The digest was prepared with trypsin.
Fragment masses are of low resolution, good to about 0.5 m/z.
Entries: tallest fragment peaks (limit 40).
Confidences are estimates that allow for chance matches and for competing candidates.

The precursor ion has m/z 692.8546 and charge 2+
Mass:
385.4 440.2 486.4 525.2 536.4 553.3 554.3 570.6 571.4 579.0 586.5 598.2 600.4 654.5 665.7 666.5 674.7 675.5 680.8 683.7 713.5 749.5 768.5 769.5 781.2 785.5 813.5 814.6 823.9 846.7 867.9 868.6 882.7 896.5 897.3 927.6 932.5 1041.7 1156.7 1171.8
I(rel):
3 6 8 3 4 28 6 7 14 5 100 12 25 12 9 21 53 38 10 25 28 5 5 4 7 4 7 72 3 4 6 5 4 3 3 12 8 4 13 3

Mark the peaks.
y3 = 385.4, b4-H2O = 440.2, y4 = 486.4, b5-H2O = 553.3, b5 = 571.4, y10++ = 579.0, y5 = 600.4, b6-H2O = 654.5, precursor-H2O++ = 683.7, y6 = 713.5, b7-NH3 = 768.5, b7 = 785.5, y7 = 814.6, y8 = 927.6, y9 = 1041.7, y10 = 1156.7

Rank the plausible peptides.
EVDNLTLNTTEK[Label:13C(6)15N(2)]
Match confidence: high
Lower-ranked matches: none in contention

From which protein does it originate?
Uncharacterized protein (NWMN_1220, A0A0H3K8C6), residues 41 to 52.

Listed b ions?
b5 and b7.